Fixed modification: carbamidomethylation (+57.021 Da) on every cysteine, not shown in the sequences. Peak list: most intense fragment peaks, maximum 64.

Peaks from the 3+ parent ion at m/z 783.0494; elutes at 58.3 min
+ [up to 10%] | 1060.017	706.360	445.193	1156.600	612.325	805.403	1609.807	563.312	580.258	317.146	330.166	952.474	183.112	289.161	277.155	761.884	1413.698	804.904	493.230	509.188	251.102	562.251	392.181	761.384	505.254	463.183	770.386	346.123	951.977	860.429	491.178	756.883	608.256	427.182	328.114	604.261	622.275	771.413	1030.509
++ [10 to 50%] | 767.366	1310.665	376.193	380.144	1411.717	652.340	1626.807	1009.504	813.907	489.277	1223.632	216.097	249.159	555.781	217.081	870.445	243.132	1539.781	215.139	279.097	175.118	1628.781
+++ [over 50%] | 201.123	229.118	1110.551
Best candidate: VETDYISQTSLTK[GG]DYLSNR
Probability: 0.99
Competing matches: none in contention
Modifications: a diglycine remnant of ubiquitin on K13; Chemical formula: C100H159N27O38; Mass error: -3.2 ppm; Intensity explained: 89%; Bonds covered: 17 of 18; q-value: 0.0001; Organism: Mus musculus; Residues whose order the peaks leave open: V1-E2
Peak labels: 175.12 -> y1; 201.12 -> a2; 215.14 -> int LT; 216.10 -> int SQ; 217.08 -> int TD; 229.12 -> b2; 249.16 -> int YI-CO; 251.10 -> int DY-CO; 277.16 -> int YI; 279.10 -> int DY; 289.16 -> y2; 317.15 -> int SQT; 328.11 -> int ETD-H2O; 330.17 -> b3; 346.12 -> int ETD; 376.19 -> y3; 380.14 -> int TDY; 392.18 -> int DYI; 427.18 -> b4-H2O; 445.19 -> b4; 489.28 -> y4; 493.23 -> int TDYI; 505.25 -> y7++; 509.19 -> int ETDY; 555.78 -> y8++; 580.26 -> a5; 608.26 -> b5; 612.33 -> y9++; 652.34 -> y5; 706.36 -> y11++; 761.38 -> y12-H2O++; 761.88 -> y12-H2O++ M+1; 767.37 -> y6; 770.39 -> y12++; 804.90 -> y13-H2O++; 805.40 -> y13-H2O++ M+1; 813.91 -> y13++; 870.45 -> y14++; 951.98 -> y15++; 952.47 -> y15++ M+1; 1009.50 -> y7; 1060.02 -> y17++; 1110.55 -> y8; 1223.63 -> y9; 1310.67 -> y10; 1411.72 -> y11; 1539.78 -> y12; 1626.81 -> y13

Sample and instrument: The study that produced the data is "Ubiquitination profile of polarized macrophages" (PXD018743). The sample was taken from Mus musculus. The protein sample was treated with trypsin for digestion. Precursors were fragmented using HCD; instrument: Q Exactive.